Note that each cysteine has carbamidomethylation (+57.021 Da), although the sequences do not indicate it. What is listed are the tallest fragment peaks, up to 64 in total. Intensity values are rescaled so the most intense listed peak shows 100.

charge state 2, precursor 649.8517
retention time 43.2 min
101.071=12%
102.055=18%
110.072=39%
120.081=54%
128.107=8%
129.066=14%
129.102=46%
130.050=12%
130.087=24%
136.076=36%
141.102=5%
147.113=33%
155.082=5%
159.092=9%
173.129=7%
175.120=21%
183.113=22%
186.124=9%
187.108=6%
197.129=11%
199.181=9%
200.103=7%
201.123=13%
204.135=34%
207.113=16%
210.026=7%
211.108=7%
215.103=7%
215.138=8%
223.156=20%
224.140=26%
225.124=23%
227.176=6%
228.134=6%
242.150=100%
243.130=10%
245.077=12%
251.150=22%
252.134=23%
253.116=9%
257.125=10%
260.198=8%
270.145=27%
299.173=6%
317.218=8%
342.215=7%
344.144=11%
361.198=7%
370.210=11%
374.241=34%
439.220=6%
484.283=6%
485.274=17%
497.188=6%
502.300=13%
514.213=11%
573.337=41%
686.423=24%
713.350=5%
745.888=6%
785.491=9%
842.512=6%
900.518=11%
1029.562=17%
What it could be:
- [+42.0106]-NIEDVIAQGIGK (prob. 99%)
Mods: acetylation on the N-terminus | Elemental formula: C56H95N15O20 | Theoretical neutral mass: 1297.6878 Da | Explained intensity: 58% | Source protein: Large ribosomal subunit protein P2 (RPLP2, P05387) | Order not fixed by the main ion series: N1-I2
Fragment matches: imm. Q (101.071), imm. E (102.055), a1 (129.066), y1-H2O (129.102), y1-NH3 (130.087), y1 (147.113), y2-H2O (186.124), y2-NH3 (187.108), int AQ (200.103), y2 (204.135), int DV (215.103), int GIG (228.134), a2 (242.150), int ED (245.077), b2-H2O (252.134), b2-NH3 (253.116), int AQG (257.125), b2 (270.145), int QGI (299.173), y3 (317.218), int EDV (344.144), int IAQG (370.210), y4 (374.241), y5-NH3 (485.274), b4-NH3 (497.188), y5 (502.300), b4 (514.213), y6 (573.337), y7 (686.423), y8 (785.491), y9 (900.518), y10 (1029.562)

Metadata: Material from Homo sapiens was analysed. Recorded for this sample: material: ejaculated spermatozoa. Enzyme used for proteolysis: trypsin. Peptides were fragmented with HCD.